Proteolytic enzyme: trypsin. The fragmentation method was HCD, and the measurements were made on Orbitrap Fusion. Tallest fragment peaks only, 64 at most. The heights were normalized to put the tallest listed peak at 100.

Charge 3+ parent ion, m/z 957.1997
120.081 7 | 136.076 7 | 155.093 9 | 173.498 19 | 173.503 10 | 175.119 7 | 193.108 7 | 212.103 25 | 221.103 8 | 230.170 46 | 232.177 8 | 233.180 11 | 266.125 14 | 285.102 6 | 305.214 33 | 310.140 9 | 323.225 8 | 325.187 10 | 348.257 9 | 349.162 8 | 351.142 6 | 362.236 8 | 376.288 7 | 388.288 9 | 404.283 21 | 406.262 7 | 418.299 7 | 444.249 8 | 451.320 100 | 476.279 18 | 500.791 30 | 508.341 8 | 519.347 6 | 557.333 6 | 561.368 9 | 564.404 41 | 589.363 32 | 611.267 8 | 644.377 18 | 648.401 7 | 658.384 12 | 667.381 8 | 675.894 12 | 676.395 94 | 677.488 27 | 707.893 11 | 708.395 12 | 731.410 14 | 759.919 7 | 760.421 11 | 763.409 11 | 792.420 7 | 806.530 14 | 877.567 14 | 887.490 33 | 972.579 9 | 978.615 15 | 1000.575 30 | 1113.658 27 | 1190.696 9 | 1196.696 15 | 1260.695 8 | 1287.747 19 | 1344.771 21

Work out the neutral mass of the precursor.
2868.577 Da, from (m/z − 1.00728) × 3.

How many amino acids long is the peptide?
Its length is 21 residues.

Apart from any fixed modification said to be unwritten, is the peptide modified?
Yes. On the peptide: a TMTpro tag on the N-terminus, oxidation on M9 and a TMTpro tag on K21.

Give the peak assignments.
[(451.320, "y1"), (564.404, "y2"), (677.488, "y3"), (806.530, "y4"), (877.567, "y5"), (978.615, "y6"), (1190.696, "y8"), (1287.747, "y9"), (644.377, "y9++"), (1344.771, "y10"), (362.236, "b1"), (476.279, "b2"), (589.363, "b3"), (676.395, "b4"), (887.490, "b6"), (1000.575, "b7"), (1113.658, "b8"), (1260.695, "b9"), (763.409, "b11++"), (658.384, "b4-H2O"), (1196.696, "b9-CH4SO"), (561.368, "a3"), (648.401, "a4"), (972.579, "a7"), (212.103, "int PN"), (266.125, "int HQ"), (285.102, "int M[Oxidation]H"), (310.140, "int PPD"), (325.187, "int PNL"), (611.267, "int PPDTAE"), (305.214, "tag ion")]

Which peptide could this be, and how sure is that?
* [TMTpro]-GNLSPNLLM[Oxidation]HQGPPDTAELIK[TMTpro] [very strong]

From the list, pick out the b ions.
b1, b2, b3, b4, b6, b7, b8, b9 and b11.

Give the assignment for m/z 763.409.
The peak at m/z 763.409 comes from b11++, that is, the first 11 residues (GNLSPNLLMHQ), charge 2+.

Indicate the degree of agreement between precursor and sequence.
The calculated m/z equals 957.1961; accordingly, the error equals +3.8 ppm.

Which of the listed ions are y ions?
y1, y2, y3, y4, y5, y6, y8, y9 and y10.